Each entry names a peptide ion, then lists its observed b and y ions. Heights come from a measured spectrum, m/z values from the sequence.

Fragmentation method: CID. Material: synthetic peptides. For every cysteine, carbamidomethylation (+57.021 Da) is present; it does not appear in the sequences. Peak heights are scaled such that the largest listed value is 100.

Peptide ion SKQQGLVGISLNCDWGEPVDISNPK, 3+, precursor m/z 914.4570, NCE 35
358.208	3	y3
371.216	1	b7^2
386.714	2	y7^2
399.727	1	b8^2
435.240	5	y8^2
445.241	7	y4
472.251	3	b4
499.761	3	y9^2
528.272	2	y10^2
529.273	2	b5
556.327	3	b11^2
558.325	6	y5
613.349	2	b12^2
621.312	5	y11^2
642.357	8	b6
673.352	16	y6
678.825	3	y12^2
693.364	6	b13^2
741.425	24	b7
750.877	10	b14^2
758.840	6	y13^2
772.420	7	y7
798.447	9	b8
815.862	9	y14^2
843.917	18	b15^2
869.473	100	y8
872.404	21	y15^2
936.949	17	b17^2
972.462	7	y17^2
985.475	7	b18^2
998.515	17	y9
1000.973	14	y18^2
1035.010	4	b19^2
1050.507	15	y19^2
1055.537	45	y10
1092.523	6	b20^2
1107.049	5	y20^2
1111.647	8	b11
1135.560	5	y21^2
1149.065	8	b21^2
1192.581	4	b22^2
1199.589	4	y22^2
1225.690	6	b12
1241.616	14	y11
1249.603	10	b23^2
1263.618	5	y23^2
1298.129	2	b24^2
1356.643	6	y12
1385.721	2	b13
1500.748	2	b14
1516.674	2	y13
1630.717	1	y14
1872.891	3	b17

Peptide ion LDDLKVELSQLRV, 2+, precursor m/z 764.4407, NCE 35
229.118	2	b2
274.187	3	y2
344.145	30	b3
387.271	4	y3
457.229	11	b4
507.279	1	b9^2
515.330	9	y4
536.330	13	y9^2
571.309	2	b10^2
585.324	8	b5
592.872	34	y10^2
602.362	31	y5
650.385	19	y11^2
684.393	25	b6
705.901	35	b12^2
707.899	6	y12^2
715.446	52	y6
813.435	10	b7
844.489	87	y7
926.519	13	b8
943.557	100	y8
1013.551	6	b9
1071.652	25	y9
1141.610	3	b10
1184.736	2	y10
1254.694	3	b11
1299.763	1	y11

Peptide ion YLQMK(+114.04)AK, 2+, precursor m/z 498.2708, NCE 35
147.113	2	y1
218.150	4	y2
277.155	28	b2
360.197	14	y5^2
405.213	12	b3
416.739	7	y6^2
425.218	1	b6^2
460.288	20	y3
536.254	6	b4
591.328	33	y4
719.387	100	y5
778.392	5	b5
832.471	10	y6
849.429	8	b6

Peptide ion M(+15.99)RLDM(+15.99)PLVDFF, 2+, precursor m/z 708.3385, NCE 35
313.155	11	y2
417.228	1	b3
428.182	10	y3
445.217	6	b7^2
494.751	19	b8^2
527.250	6	y4
532.255	5	b4
552.265	48	b9^2
625.799	100	b10^2
679.290	37	b5
737.387	21	y6
884.422	3	y7
889.427	19	b7
988.495	77	b8
1103.522	25	b9

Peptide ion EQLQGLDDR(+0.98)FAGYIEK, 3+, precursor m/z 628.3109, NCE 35
258.108	5	b2
276.155	8	y2
340.684	3	y6^2
371.193	8	b3
389.239	11	y3
414.219	15	y7^2
492.761	8	y8^2
499.251	14	b4
528.751	10	b9^2
550.275	16	y9^2
552.303	18	y4
556.273	8	b5
602.286	31	b10^2
607.788	87	y10^2
609.324	100	y5
637.804	2	b11^2
664.330	7	y11^2
666.315	5	b12^2
669.357	44	b6
680.361	71	y6
692.841	99	y12^2
747.847	13	b13^2
756.870	39	y13^2
784.384	14	b7
804.389	14	b14^2
813.412	30	y14^2
827.430	62	y7
868.910	19	b15^2
877.441	9	y15^2
899.411	15	b8
984.515	3	y8
1056.496	13	b9
1274.601	1	b11

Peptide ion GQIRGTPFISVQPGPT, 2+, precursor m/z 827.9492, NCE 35
274.140	3	y3
371.193	45	y4
455.272	1	b4
499.251	8	y5
512.294	1	b5
598.320	2	y6
613.342	14	b6
642.857	4	b12^2
685.352	13	y7
691.383	5	b13^2
710.394	3	b7
719.894	6	b14^2
735.409	4	y14^2
768.420	20	b15^2
798.436	9	y8
799.438	13	y15^2
857.463	4	b8
945.504	2	y9
970.547	32	b9
1042.557	16	y10
1057.579	6	b10
1143.604	2	y11
1156.647	27	b11
1200.626	3	y12
1284.706	100	b12
1381.759	8	b13
1438.780	14	b14

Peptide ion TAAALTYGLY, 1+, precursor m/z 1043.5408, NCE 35
428.250	5	b5
515.250	2	y4
529.298	11	b6
616.298	14	y5
692.361	18	b7
729.382	9	y6
749.383	25	b8
800.419	14	y7
862.467	100	b9
871.456	5	y8

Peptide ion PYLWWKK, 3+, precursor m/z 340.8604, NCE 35
147.113	6	y1
231.147	5	y3^2
261.123	13	b2
275.208	9	y2
324.187	11	y4^2
374.207	11	b3
380.729	31	y5^2
437.734	3	b6^2
461.287	23	y3
462.261	100	y6^2
560.287	4	b4
647.366	16	y4
746.366	1	b5

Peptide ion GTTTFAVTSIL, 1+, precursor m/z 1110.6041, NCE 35
678.346	13	b7
779.393	16	b8
866.425	26	b9
979.509	100	b10

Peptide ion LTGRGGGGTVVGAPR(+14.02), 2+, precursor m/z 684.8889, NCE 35
215.139	2	b2
272.160	11	b3
286.187	14	y2
300.167	2	b7^2
357.224	3	y3
379.201	1	b9^2
385.730	13	y8^2
414.246	31	y4
428.262	21	b4
428.735	4	b10^2
442.751	4	y10^2
471.262	3	y11^2
478.270	3	b11^2
485.283	4	b5
506.780	6	b12^2
513.314	26	y5
542.305	3	b6
549.312	6	y12^2
577.823	17	y13^2
590.825	12	b14^2
599.326	5	b7
612.383	13	y6
628.347	13	y14^2
713.430	9	y7
757.395	4	b9
770.452	12	y8
827.473	15	y9
856.464	15	b10
884.495	17	y10
941.516	100	y11
955.532	24	b11
1012.553	13	b12
1083.591	87	b13
1097.617	53	y12
1180.643	19	b14